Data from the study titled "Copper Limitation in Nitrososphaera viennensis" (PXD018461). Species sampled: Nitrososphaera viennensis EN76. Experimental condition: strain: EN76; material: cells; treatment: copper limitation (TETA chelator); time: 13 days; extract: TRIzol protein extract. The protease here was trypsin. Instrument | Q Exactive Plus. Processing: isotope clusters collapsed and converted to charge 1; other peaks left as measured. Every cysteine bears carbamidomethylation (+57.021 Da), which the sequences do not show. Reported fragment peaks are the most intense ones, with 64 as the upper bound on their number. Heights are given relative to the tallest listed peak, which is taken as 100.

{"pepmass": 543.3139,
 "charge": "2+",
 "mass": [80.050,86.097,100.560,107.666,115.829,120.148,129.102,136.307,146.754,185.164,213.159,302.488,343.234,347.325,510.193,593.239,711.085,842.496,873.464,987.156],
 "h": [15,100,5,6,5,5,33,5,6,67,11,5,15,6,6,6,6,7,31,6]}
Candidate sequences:
#1 IVTDSNIPVK | 60%
Fragment assignments:
y3	343.23
y8	873.46
b2	213.16
y1-H2O	129.10
a2	185.16
imm. L/I	86.10